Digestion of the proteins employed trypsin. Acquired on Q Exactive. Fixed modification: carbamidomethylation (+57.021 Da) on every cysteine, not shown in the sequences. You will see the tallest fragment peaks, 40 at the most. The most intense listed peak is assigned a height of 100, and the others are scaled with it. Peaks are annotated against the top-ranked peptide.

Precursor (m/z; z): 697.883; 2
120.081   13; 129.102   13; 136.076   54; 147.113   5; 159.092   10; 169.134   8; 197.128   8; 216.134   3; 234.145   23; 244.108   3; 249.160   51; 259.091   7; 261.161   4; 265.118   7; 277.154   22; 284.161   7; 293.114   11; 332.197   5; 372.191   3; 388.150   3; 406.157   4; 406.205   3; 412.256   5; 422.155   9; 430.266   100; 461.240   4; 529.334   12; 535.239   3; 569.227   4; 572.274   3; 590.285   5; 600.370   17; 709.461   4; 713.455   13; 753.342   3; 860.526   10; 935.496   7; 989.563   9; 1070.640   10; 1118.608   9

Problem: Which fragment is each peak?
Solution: 430.27 -> y4 | 136.08 -> immonium Y | 249.16 -> a2 | 234.15 -> y2 | 277.15 -> b2 | 600.37 -> y6 | 120.08 -> immonium F | 129.10 -> y1-H2O | 713.46 -> y7 | 529.33 -> y5 | 293.11 -> int(YE) | 860.53 -> y8 | 1118.61 -> y10 | 422.16 -> int(YEE) | 989.56 -> y9 | 169.13 -> int(VP-CO) | 197.13 -> int(VP) | 259.09 -> int(EE) | 284.16 -> int(PVS) | 265.12 -> int(YE-CO) | 412.26 -> y4-H2O | 147.11 -> y1 | 332.20 -> int(FLA) | 461.24 -> int(EFLA) | 569.23 -> int(YEEF) | 261.16 -> int(FL) | 535.24 -> b4 | 216.13 -> y2-H2O

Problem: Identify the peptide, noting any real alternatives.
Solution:
- IYEEFLAVPVSK (0.99)